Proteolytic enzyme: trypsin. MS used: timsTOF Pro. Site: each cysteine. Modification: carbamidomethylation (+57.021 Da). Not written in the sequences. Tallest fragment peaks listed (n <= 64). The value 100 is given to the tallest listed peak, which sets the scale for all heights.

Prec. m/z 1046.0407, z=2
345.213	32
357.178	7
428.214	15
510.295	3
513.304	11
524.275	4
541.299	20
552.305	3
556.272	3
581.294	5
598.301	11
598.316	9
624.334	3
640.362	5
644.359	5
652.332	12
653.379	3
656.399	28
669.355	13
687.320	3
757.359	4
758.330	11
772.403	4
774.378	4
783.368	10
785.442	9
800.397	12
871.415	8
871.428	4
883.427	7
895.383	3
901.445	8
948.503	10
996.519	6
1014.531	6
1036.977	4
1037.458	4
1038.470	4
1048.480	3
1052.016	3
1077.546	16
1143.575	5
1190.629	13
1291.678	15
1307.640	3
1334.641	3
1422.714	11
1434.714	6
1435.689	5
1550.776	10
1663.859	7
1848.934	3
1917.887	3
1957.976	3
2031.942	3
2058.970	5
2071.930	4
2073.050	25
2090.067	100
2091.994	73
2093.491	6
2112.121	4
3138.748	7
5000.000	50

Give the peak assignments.
345.21	y3
656.40	y6
785.44	y7
948.50	y8
1077.55	y9
1190.63	y10
1291.68	y11
1422.71	y12
1550.78	y14
1663.86	y15
1848.93	y17
357.18	b3
428.21	b4
541.30	b5
598.32	b6
669.36	b7
800.40	b8
901.45	b9
1014.53	b10
1143.58	b11
1435.69	b13
524.28	b5-NH3
581.29	b6-NH3
652.33	b7-NH3
783.37	b8-NH3
883.43	b9-H2O
996.52	b10-H2O
513.30	a5
772.40	a8
510.30	internal PTIPT

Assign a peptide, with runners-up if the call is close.
LENALGAMTLEYEPTIPTK (prob. 99%)